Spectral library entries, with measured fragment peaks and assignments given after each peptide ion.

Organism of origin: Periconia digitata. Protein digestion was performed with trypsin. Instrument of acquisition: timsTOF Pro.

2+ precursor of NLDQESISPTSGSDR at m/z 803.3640
• 600.255 / 24 (b5)
• 644.318 / 21
• 669.273 / 10 (b6-H2O)
• 719.326 / 79 (y7)
• 746.340 / 18 (y14(2+))
• 761.319 / 13
• 763.325 / 11
• 783.359 / 31 (b7-NH3)
• 793.855 / 12
• 800.373 / 18 (b7)
• 805.840 / 23
• 806.357 / 148 (y8)
• 809.352 / 15
• 812.422 / 27
• 842.426 / 10
• 869.397 / 14 (b8-H2O)
• 887.397 / 30 (b8)
• 919.437 / 21 (y9)
• 948.402 / 13
• 1006.478 / 52 (y10)
• 1135.527 / 26 (y11)
• 1378.589 / 16 (y13)
• 1500.669 / 21
• 1563.736 / 19
• 1587.649 / 36
• 1605.727 / 999 (precursor)
Match confidence: 0.99

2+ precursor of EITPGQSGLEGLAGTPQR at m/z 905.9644
• 400.225 / 44 (y3)
• 501.274 / 15 (y4)
• 540.274 / 17 (PGQSGL internal)
• 558.297 / 50 (y5)
• 608.298 / 13 (b6-H2O)
• 626.312 / 35 (b6)
• 629.335 / 34 (y6)
• 713.342 / 26 (b7)
• 725.377 / 12 (y15-H2O(2+))
• 734.552 / 16
• 734.876 / 93
• 742.413 / 21 (y7)
• 785.398 / 26
• 799.439 / 65 (y8)
• 839.423 / 16
• 865.442 / 18 (b9-H2O)
• 879.452 / 11
• 888.456 / 16
• 896.954 / 48 (precursor-H2O(2+))
• 911.460 / 11 (y9-NH3)
• 928.485 / 52 (y9)
• 994.485 / 11 (b10-H2O)
• 1098.592 / 36 (y11)
• 1182.590 / 13 (b12)
• 1185.618 / 35 (y12)
• 1253.637 / 11 (b13)
• 1337.634 / 17
• 1370.734 / 12
• 1411.691 / 14 (b15)
• 1450.716 / 42 (y15-NH3)
• 1467.758 / 709 (y15)
• 1551.790 / 22 (y16-NH3)
• 1568.786 / 275 (y16)
• 1810.919 / 999 (precursor)
Match confidence: 0.99

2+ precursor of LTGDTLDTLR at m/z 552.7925
• 215.136 / 15 (b2)
• 272.156 / 14 (b3)
• 284.153 / 22
• 288.197 / 16 (y2)
• 301.144 / 14
• 351.209 / 13
• 353.196 / 21
• 375.141 / 18
• 389.259 / 28
• 416.262 / 24
• 429.065 / 13
• 432.185 / 14
• 470.231 / 19 (b5-H2O)
• 478.241 / 22
• 479.729 / 14
• 480.248 / 24
• 487.243 / 15 (y4-NH3)
• 496.249 / 112 (y9(2+))
• 502.277 / 33
• 504.276 / 100 (y4)
• 513.252 / 15
• 543.293 / 59
• 544.385 / 13
• 573.330 / 49
• 581.332 / 18
• 617.358 / 152 (y5)
• 619.378 / 20
• 638.404 / 14
• 643.329 / 16
• 652.432 / 18
• 674.348 / 19
• 701.393 / 13
• 718.409 / 199 (y6)
• 744.390 / 52
• 750.465 / 15
• 762.407 / 15
• 778.436 / 29
• 815.400 / 21
• 832.430 / 17
• 833.431 / 135 (y7)
• 839.411 / 15
• 843.425 / 16
• 859.461 / 42
• 864.507 / 47
• 866.539 / 14
• 872.444 / 41 (y8-H2O)
• 876.395 / 20
• 877.426 / 52
• 888.321 / 14
• 890.454 / 999 (y8)
• 921.454 / 21
• 932.430 / 34
• 933.478 / 36
• 948.474 / 17
• 958.473 / 24
• 973.486 / 64 (y9-H2O)
• 975.469 / 75
• 991.502 / 281 (y9)
• 991.887 / 19
• 1001.503 / 25
• 1086.576 / 146
• 1101.558 / 15
• 1777.912 / 16
• 1778.375 / 23
Match confidence: 0.99

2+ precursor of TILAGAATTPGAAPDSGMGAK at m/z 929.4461
• 328.234 / 23
• 396.217 / 25
• 399.257 / 26 (b4)
• 416.247 / 17
• 455.229 / 36
• 456.286 / 92 (b5)
• 467.256 / 36
• 485.261 / 28
• 499.320 / 48 (a6)
• 509.314 / 29 (b6-H2O)
• 527.312 / 35 (b6)
• 550.262 / 44 (y6)
• 570.356 / 37 (a7)
• 580.340 / 86 (b7-H2O)
• 598.350 / 107 (b7)
• 626.363 / 18
• 628.362 / 26
• 669.218 / 16
• 681.384 / 89 (b8-H2O)
• 687.362 / 19
• 699.397 / 115 (b8)
• 711.398 / 38
• 728.878 / 23
• 729.421 / 30
• 738.406 / 24
• 762.341 / 188 (y8)
• 764.420 / 86
• 782.435 / 303 (b9-H2O)
• 786.920 / 17
• 796.441 / 17
• 800.444 / 261 (b9)
• 833.375 / 186 (y9)
• 869.417 / 22
• 879.021 / 20
• 884.474 / 18
• 904.424 / 30 (y10)
• 919.914 / 16
• 921.964 / 18
• 931.393 / 32
• 932.467 / 32
• 962.426 / 24
• 1025.563 / 43 (b12)
• 1041.486 / 26 (y12-NH3)
• 1058.489 / 999 (y12)
• 1096.587 / 147 (b13)
• 1159.535 / 146 (y13)
• 1225.564 / 23
• 1260.593 / 41 (y14)
• 1261.578 / 59
• 1308.684 / 25 (b15)
• 1331.621 / 81 (y15)
• 1333.636 / 34
• 1402.665 / 16 (y16)
• 1404.657 / 29
• 1461.714 / 18
• 1494.695 / 29
• 1530.694 / 91 (y18)
• 1532.713 / 29
• 1626.843 / 29
• 1643.806 / 155 (y19)
• 1755.850 / 848
• 1821.892 / 47
• 1839.917 / 207
• 1857.925 / 997 (precursor)
Match confidence: 0.90

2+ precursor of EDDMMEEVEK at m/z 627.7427
• 227.068 / 20 (b2-H2O)
• 233.161 / 63
• 261.153 / 55
• 316.107 / 20
• 342.089 / 144 (b3-H2O)
• 360.093 / 29
• 375.230 / 55
• 379.118 / 77
• 397.132 / 131
• 447.217 / 29
• 457.735 / 24
• 473.130 / 188 (b4-H2O)
• 491.140 / 54 (b4)
• 498.724 / 28
• 504.261 / 91 (y4)
• 529.176 / 20
• 533.259 / 56
• 546.183 / 20
• 553.296 / 19
• 572.251 / 42
• 579.208 / 20
• 583.190 / 28
• 588.189 / 23
• 595.234 / 38
• 600.234 / 26
• 604.164 / 52 (b5-H2O)
• 606.167 / 21
• 610.274 / 49
• 615.292 / 84 (y5-H2O)
• 618.243 / 57
• 622.181 / 32 (b5)
• 633.305 / 566 (y5)
• 647.305 / 125
• 728.321 / 50
• 733.209 / 58 (b6-H2O)
• 746.327 / 21 (y6-H2O)
• 751.217 / 25 (b6)
• 764.343 / 999 (y6)
• 808.445 / 23
• 810.369 / 111
• 818.412 / 52
• 850.368 / 40
• 862.250 / 35 (b7-H2O)
• 891.399 / 67
• 895.383 / 309 (y7)
• 898.470 / 109
• 907.386 / 20
• 925.406 / 193
• 929.416 / 25
• 944.300 / 21
• 964.410 / 43
• 977.397 / 24
• 979.381 / 31
• 991.469 / 23
• 992.406 / 38 (y8-H2O)
• 996.429 / 322
• 1010.412 / 98 (y8)
• 1011.413 / 204
• 1011.517 / 259
• 1086.524 / 34
• 1125.432 / 48 (y9)
• 1143.521 / 24
• 1170.448 / 36
• 1255.566 / 279
Match confidence: 0.99